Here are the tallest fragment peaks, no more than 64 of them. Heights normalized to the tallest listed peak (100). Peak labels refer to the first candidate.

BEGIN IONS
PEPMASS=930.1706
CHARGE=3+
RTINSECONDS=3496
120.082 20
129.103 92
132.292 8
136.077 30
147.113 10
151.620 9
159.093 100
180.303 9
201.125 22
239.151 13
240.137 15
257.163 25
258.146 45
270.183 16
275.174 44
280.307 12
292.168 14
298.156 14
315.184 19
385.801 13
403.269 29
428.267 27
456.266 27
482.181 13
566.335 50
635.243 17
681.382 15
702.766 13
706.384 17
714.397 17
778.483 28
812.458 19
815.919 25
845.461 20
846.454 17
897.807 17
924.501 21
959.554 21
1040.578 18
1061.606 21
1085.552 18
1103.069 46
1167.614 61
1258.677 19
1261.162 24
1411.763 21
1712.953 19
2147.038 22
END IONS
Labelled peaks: 120.082 (imm. F); 129.103 (a2); 136.077 (imm. Y); 147.113 (y1); 159.093 (imm. W); 201.125 (int TV); 257.163 (y2-H2O); 258.146 (y2-NH3); 270.183 (b3); 275.174 (y2); 292.168 (int YK); 315.184 (int WK); 403.269 (y3); 428.267 (a4); 456.266 (b4); 566.335 (y4); 681.382 (b6-H2O); 706.384 (y11 2+); 778.483 (y6); 812.458 (b7); 924.501 (precursor-NH3 3+); 959.554 (b8); 1040.578 (y8); 1103.069 (y18 2+); 1411.763 (y11)
Plausible peptides:
#1 VGLWKDIFTVSMNEKFDLVYKQK [very high]
Modifications: none
Theoretical neutral mass: 2787.4670 Da
Mass error: +8.2 ppm
Explained intensity: 65%
Bonds covered: 12 of 22
Order not shown by the fragments: V1-L3, D6-I7, T9-M12, N13-K15, F16-D17, L18-V19

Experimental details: The sample derives from Homo sapiens. Peptides were produced with trypsin as the protease. Fragmentation technique: HCD.